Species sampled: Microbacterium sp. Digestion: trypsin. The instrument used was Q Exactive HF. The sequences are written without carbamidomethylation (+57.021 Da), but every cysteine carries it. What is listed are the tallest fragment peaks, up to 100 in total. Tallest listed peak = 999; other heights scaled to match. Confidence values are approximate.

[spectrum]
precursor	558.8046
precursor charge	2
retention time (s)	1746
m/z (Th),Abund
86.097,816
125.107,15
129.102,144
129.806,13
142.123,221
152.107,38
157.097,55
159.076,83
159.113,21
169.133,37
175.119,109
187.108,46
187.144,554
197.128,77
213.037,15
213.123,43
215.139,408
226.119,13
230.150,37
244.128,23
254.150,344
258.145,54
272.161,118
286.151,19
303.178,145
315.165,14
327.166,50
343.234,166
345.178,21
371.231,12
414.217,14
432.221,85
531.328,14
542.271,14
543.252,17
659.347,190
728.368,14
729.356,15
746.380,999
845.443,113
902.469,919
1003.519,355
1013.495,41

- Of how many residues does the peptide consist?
  Number of residues: 10.

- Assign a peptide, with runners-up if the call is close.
  1. ITGVSVQEQR (99%)

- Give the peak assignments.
  175.119 [y1]; 303.178 [y2]; 432.221 [y3]; 659.347 [y5]; 746.380 [y6]; 845.443 [y7]; 902.469 [y8]; 1003.519 [y9]; 215.139 [b2]; 272.161 [b3]; 371.231 [b4]; 286.151 [y2-NH3]; 542.271 [y4-H2O]; 543.252 [y4-NH3]; 728.368 [y6-H2O]; 729.356 [y6-NH3]; 197.128 [b2-H2O]; 254.150 [b3-H2O]; 187.144 [a2]; 343.234 [a4]; 129.102 [int. GV-CO]; 157.097 [int. GV]; 159.076 [int. TG]; 159.113 [int. VS-CO]; 187.108 [int. VS]; 226.119 [int. GVS-H2O]; 244.128 [int. GVS]; 258.145 [int. TGV]; 315.165 [int. SVQ]; 345.178 [int. TGVS]; 86.097 [immonium L/I]

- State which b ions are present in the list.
  b2, b3 and b4.

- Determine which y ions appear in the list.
  y1, y2, y3, y5, y6, y7, y8 and y9.

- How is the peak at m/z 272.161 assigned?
  The ion at m/z 272.161 is b3, corresponding to the first 3 residues (ITG), charge 1+.